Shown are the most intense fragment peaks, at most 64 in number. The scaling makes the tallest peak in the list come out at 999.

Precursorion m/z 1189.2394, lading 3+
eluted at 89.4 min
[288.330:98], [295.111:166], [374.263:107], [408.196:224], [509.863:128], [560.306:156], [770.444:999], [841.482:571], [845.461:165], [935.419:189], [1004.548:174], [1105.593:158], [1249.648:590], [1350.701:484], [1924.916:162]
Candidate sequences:
  M[Oxidation]FILDKVEGDTC[Carbamidomethyl]SLNEFSITGSTYAPIGEVQK (fairly high)
Mods: oxidation on M1 and carbamidomethylation on C12; Precursor mass error: -1.1 ppm; Intensity explained: 84%; From protein: Sarcoplasmic/endoplasmic reticulum calcium ATPase 2 (Atp2a2, O55143); Observed mass: 3564.696 Da; Residues whose order the peaks leave open: M1-F2, L4-I19, G21-S22, P26-I27, G28-K32
Peaks accounted for:
[288.330:98] none, [295.111:166] b2+, [374.263:107] none, [408.196:224] b3+, [509.863:128] none, [560.306:156] y5+, [770.444:999] y7+, [841.482:571] y8+, [845.461:165] b7-H2O+, [935.419:189] none, [1004.548:174] y9+, [1105.593:158] y10+, [1249.648:590] y12+, [1350.701:484] y13+, [1924.916:162] none

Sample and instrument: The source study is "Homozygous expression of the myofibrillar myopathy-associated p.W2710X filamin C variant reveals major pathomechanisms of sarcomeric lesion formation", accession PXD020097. The sample material stems from Mus musculus. Experimental condition: material: soleus muscle fiber sarcoplasm, laser-microdissected; extract: tryptic digest. Proteins were cut into peptides with trypsin. Mass spectrometer: Q Exactive.